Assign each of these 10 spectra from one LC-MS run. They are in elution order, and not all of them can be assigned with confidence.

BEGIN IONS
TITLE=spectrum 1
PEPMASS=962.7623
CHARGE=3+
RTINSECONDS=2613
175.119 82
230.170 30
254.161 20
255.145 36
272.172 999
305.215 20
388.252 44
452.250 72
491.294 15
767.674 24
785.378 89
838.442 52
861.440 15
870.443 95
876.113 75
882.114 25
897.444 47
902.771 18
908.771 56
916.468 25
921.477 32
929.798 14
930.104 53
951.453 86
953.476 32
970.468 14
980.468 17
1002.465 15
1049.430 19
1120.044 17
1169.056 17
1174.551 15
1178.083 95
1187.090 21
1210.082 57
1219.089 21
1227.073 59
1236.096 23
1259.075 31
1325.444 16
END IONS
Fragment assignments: 175.119 y1+, 254.161 y2-H2O+, 255.145 y2-NH3+, 272.172 y2+, 305.215 intact tag, 452.250 b1+, 785.378 y7+, 870.443 b10-H3PO4++, 916.468 b6-CH4SO+, 930.104 parent-H3PO4+++, 951.453 y9-H3PO4+, 980.468 b6+, 1002.465 b12-H3PO4++, 1049.430 y9+, 1174.551 b8-CH4SO+, 1259.075 b17-H3PO4++
Assignment: (+304.21)-M(+15.99)PTQSDEEK(+304.21)S(+79.97)PS(+79.97)PTAEDPR (confidence 85%)
Backbone bonds with an ion: 6 of 18 | Organism: Mus musculus | Neutral mass: 2885.265 Da

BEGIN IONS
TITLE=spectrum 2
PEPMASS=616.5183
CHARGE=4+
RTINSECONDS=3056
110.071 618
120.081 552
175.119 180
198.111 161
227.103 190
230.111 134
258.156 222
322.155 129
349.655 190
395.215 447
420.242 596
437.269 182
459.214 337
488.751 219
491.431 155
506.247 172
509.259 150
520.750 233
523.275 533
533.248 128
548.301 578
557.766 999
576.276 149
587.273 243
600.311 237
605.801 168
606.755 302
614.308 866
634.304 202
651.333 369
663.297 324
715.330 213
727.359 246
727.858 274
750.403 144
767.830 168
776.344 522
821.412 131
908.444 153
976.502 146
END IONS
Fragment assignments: 110.071 Imm-H, 120.081 Imm-F, 175.119 y1+, 198.111 y3-CH4SO++, 227.103 internal PE, 230.111 y3++, 258.156 y2-CH4SO+, 322.155 y2+, 349.655 y5-NH3++, 395.215 y3-CH4SO+, 420.242 b1+, 459.214 y3+, 488.751 y8-CH4SO++, 520.750 y8++, 523.275 y4-CH4SO+, 548.301 b2+, 587.273 y4+, 606.755 b8-H3PO4++, 651.333 y5-CH4SO+, 663.297 b9-H3PO4++, 715.330 y5+, 750.403 y6-CH4SO+, 776.344 b11-H3PO4++, 821.412 b5-H3PO4+, 908.444 b6-H3PO4+, 976.502 y8-CH4SO+
Assignment: (+304.21)-DQFGS(+79.97)SHS(+79.97)LPEVQQHM(+15.99)R (confidence 70%) or (+304.21)-DQFGSS(+79.97)HS(+79.97)LPEVQQHM(+15.99)R (confidence 25%)
The peaks do not settle the modification site.
Organism: Mus musculus | Neutral mass: 2462.044 Da

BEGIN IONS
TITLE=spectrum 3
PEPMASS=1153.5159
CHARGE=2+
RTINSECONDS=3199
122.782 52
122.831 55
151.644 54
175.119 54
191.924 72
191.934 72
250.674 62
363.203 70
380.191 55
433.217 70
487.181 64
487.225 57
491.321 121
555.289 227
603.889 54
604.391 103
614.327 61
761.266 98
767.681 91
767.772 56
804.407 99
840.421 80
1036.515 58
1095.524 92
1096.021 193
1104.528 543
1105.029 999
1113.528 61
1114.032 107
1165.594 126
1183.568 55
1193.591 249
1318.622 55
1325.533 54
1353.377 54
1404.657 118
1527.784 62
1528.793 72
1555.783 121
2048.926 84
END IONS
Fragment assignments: 175.119 y1+, 433.217 y4+, 491.321 b2+, 804.407 b5-H3PO4+, 1104.528 parent-H3PO4++, 1105.029 parent-H3PO4++ 13C, 1404.657 y13+
Assignment: (+304.21)-SVS(+79.97)EDSPLGYSHTEGNSR (confidence 50%) or (+304.21)-S(+79.97)VSEDSPLGYSHTEGNSR (confidence 5%)
The peaks do not settle the modification site.
Neutral mass: 2305.017 Da

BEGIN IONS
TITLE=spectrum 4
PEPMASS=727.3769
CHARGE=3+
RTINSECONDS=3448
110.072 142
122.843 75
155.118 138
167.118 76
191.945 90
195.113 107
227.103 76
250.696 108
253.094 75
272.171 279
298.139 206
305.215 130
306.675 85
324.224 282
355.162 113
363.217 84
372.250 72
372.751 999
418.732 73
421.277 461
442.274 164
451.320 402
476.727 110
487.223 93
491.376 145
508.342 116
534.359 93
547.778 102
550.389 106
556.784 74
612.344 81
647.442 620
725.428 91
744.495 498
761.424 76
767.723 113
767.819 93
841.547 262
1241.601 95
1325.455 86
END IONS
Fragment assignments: 110.072 Imm-H, 167.118 internal PP-CO, 195.113 internal PP, 227.103 internal EP, 305.215 intact tag, 306.675 b3-H3PO4++, 324.224 y3++, 363.217 b4-H3PO4++, 372.751 y4++, 421.277 y5++, 442.274 b1+, 451.320 y1+, 476.727 b5++, 550.389 y2+, 556.784 b7-H3PO4++, 612.344 b3-H3PO4+, 647.442 y3+, 725.428 b4-H3PO4+, 744.495 y4+, 841.547 y5+, 1241.601 b8-H3PO4+
Assignment: (+304.21)-HTS(+79.97)LEEEEPPPVK(+304.21) (confidence 60%) or (+304.21)-HT(+79.97)SLEEEEPPPVK(+304.21) (confidence 35%)
The peaks do not settle the modification site.
Organism: Mus musculus | Neutral mass: 2179.109 Da

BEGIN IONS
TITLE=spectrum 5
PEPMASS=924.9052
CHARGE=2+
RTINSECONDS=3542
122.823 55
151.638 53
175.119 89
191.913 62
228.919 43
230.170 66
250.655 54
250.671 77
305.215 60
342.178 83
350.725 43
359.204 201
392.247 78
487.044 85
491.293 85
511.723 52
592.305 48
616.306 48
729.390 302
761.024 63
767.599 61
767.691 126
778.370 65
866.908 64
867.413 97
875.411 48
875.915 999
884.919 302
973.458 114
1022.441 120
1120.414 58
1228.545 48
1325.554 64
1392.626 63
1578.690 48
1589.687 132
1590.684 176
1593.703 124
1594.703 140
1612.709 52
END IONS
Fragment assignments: 175.119 y1+, 305.215 intact tag, 342.178 y3-NH3+, 359.204 y3+, 392.247 b1+, 592.305 b3-H3PO4+, 616.306 y5+, 729.390 y6+, 778.370 b5-H3PO4+, 875.915 parent-H3PO4++, 973.458 y8+, 1022.441 b7-H3PO4+, 1120.414 b7+, 1228.545 y11-H3PO4+, 1392.626 b10-H3PO4+
Assignment: (+304.21)-SMS(+79.97)ADEDLQEPSR (confidence 99%)
Backbone bonds with an ion: 6 of 12 | Organism: Mus musculus | Neutral mass: 1847.796 Da

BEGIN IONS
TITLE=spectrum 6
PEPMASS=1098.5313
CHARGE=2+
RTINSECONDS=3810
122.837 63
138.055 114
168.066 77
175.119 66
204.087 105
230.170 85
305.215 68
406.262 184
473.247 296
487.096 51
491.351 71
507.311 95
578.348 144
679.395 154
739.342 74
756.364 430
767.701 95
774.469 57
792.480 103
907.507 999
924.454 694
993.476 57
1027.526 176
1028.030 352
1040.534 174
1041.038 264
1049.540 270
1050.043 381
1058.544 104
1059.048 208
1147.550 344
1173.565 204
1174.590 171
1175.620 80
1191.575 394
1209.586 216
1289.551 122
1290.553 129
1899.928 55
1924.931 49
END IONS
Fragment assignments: 175.119 y1+, 305.215 intact tag, 406.262 b1+, 473.247 y5+, 507.311 b2+, 578.348 b3+, 679.395 b4+, 739.342 y8-NH3+, 756.364 y8+, 774.469 b5-H2O+, 792.480 b5+, 907.507 b6+, 924.454 y10+, 993.476 y11-H3PO4+, 1049.540 parent-H3PO4++, 1050.043 parent-H3PO4++ 13C, 1191.575 y13-H3PO4+, 1289.551 y13+, 1290.553 y13+ 13C
Assignment: (+304.21)-TTATLDPTS(+79.97)PAPGEGPSGR (confidence 98%)
Backbone bonds with an ion: 10 of 18 | Organism: Mus musculus | Neutral mass: 2195.048 Da

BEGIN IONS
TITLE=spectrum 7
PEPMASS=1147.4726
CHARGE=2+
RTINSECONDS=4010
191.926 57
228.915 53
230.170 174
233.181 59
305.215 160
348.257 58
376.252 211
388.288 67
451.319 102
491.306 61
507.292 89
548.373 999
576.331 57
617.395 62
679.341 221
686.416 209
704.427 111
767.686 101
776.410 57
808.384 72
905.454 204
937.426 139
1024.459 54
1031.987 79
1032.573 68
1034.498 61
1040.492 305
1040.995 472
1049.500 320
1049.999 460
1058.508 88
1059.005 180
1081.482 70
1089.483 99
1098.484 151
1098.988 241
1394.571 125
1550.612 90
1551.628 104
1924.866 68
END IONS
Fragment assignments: 305.215 intact tag, 348.257 a1+, 376.252 b1+, 451.319 y1+, 507.292 b2+, 548.373 y2+, 617.395 y3-H3PO4+, 679.341 b4+, 704.427 y4-H3PO4+, 808.384 b5+, 937.426 b6+, 1024.459 b7+, 1081.482 b8+, 1098.484 parent-H3PO4++, 1098.988 parent-H3PO4++ 13C, 1394.571 b11-H3PO4+
Assignment: (+304.21)-AMGDEESGES(+79.97)DSS(+79.97)PK(+304.21) (confidence 95%)
Backbone bonds with an ion: 9 of 14 | Organism: Mus musculus | Neutral mass: 2292.931 Da

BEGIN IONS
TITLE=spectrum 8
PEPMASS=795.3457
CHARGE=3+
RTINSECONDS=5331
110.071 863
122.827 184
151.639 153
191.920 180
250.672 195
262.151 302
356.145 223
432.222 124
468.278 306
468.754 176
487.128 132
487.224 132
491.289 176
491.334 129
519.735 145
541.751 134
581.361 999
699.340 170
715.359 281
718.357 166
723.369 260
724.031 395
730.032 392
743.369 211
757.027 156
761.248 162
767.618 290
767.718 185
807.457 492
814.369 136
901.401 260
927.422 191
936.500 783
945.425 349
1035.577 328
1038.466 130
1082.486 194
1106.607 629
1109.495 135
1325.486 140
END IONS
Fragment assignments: 110.071 Imm-H, 262.151 y2+, 356.145 internal PEE, 432.222 y4-H3PO4+, 468.278 b1+, 581.361 b2+, 723.369 b10++, 807.457 b4+, 936.500 b5+, 1035.577 b6+, 1106.607 b7+
Assignment: (+304.21)-YLPEEVAHSDIS(+79.97)ETS(+79.97)SR (confidence 70%) or (+304.21)-YLPEEVAHS(+79.97)DISETS(+79.97)SR (confidence 10%) or (+304.21)-YLPEEVAHSDIS(+79.97)ET(+79.97)SSR (confidence 10%)
The peaks do not settle the modification site.
Organism: Mus musculus | Neutral mass: 2383.015 Da

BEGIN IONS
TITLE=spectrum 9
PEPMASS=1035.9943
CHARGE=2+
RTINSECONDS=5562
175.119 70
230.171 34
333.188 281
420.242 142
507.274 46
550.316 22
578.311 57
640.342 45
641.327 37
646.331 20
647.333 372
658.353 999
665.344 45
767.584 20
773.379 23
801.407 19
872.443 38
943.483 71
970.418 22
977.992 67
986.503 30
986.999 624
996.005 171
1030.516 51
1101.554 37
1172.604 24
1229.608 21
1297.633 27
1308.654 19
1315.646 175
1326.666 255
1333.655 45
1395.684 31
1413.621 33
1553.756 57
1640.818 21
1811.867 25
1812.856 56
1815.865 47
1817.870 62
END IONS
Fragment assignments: 175.119 y1+, 333.188 y3+, 420.242 b1+, 507.274 b2+, 550.316 a3+, 578.311 b3+, 640.342 y6-H2O+, 641.327 y6-NH3+, 647.333 b4-H3PO4+, 658.353 y6+, 773.379 y7+, 801.407 b6-H3PO4+, 872.443 b7-H3PO4+, 943.483 y9+, 970.418 b7+, 986.999 parent-H3PO4++, 1030.516 y10+, 1101.554 y11+, 1229.608 y13+, 1308.654 y14-H2O+, 1315.646 b12-H3PO4+, 1326.666 y14+, 1395.684 y15-H3PO4+, 1413.621 b12+, 1553.756 y17-H3PO4+, 1640.818 b15-H3PO4+
Assignment: (+304.21)-DSAS(+79.97)PGAASGLDPLDSAR (confidence 99%)
Backbone bonds with an ion: 12 of 17 | Organism: Mus musculus | Neutral mass: 2069.974 Da

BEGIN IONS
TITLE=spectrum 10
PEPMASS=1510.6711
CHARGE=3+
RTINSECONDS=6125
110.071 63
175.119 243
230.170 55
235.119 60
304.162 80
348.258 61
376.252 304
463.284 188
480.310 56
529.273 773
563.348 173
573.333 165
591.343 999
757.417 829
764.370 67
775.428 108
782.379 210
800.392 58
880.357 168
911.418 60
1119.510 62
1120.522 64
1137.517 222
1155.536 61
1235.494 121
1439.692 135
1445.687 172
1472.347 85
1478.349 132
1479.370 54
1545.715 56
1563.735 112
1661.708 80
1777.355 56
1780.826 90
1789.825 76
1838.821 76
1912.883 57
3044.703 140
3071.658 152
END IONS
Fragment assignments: 110.071 Imm-H, 175.119 y1+, 235.119 internal HP, 304.162 y2+, 348.258 a1+, 376.252 b1+, 463.284 b2+, 529.273 y4+, 563.348 a3+, 573.333 b3-H2O+, 591.343 b3+, 757.417 b5-H3PO4+, 782.379 y7-H3PO4+, 880.357 y7+, 911.418 y8-H3PO4+, 1137.517 y10-H3PO4+, 1235.494 y10+, 1563.735 y14-H3PO4+, 1661.708 y14+, 1838.821 b15-H2O+, 1912.883 y17-H3PO4+
Assignment: (+304.21)-ASQPS(+79.97)PPAQEAGYSTLAQSYTPDHPSELPEEPSS(+79.97)PQER (confidence 40%) or (+304.21)-ASQPSPPAQEAGYSTLAQSYT(+79.97)PDHPSELPEEPSS(+79.97)PQER (confidence 15%) or (+304.21)-ASQPSPPAQEAGYS(+79.97)TLAQSYTPDHPSELPEEPSS(+79.97)PQER (confidence 5%) or (+304.21)-ASQPSPPAQEAGYSTLAQS(+79.97)YTPDHPSELPEEPSS(+79.97)PQER (confidence 5%)
The peaks do not settle the modification site.
Neutral mass: 4528.991 Da

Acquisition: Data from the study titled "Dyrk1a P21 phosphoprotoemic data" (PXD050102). The material is from Mus musculus. The study characterises knock-in mice carrying a human autism-linked Dyrk1a frameshift mutation (I48K) and tests whether early chronic lithium treatment rescues their phenotypes. Whole-brain phospho-proteomes were compared between wild-type and mutant mice, vehicle- or lithium-treated, at postnatal day 21. Only two fraction runs are deposited, so each run likely holds several conditions. Experimental condition: material: whole brain; time: postnatal day 21; extract: phosphopeptide immunoaffinity enrichment. Enzyme used for proteolysis: trypsin. Setup: Orbitrap Fusion, HCD.